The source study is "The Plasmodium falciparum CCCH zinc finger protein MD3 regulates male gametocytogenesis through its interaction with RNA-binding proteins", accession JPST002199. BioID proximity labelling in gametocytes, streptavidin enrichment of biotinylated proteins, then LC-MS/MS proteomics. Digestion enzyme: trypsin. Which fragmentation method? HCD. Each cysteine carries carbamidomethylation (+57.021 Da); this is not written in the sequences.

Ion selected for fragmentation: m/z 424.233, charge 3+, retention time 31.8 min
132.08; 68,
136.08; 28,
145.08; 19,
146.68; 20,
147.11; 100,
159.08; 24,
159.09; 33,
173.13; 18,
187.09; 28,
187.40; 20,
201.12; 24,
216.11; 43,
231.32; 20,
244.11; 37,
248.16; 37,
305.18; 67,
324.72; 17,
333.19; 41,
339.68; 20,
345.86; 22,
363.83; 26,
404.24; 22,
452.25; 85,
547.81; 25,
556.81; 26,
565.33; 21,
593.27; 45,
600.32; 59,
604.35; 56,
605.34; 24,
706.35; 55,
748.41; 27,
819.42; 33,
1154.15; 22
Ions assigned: 147.11: y1; 248.16: y2; 305.18: y3; 452.25: y4; 565.33: y5; 556.81: y9(2+); 600.32: y10(2+); 159.08: b2; 593.27: b5; 706.35: b6; 819.42: b7; 547.81: y9-18(2+); 136.08: imm(Y)
Hits:
#1 ASYRDLLFGTK, 99%
Molecular formula: C58H91N15O17
Bond coverage: 8 of 10
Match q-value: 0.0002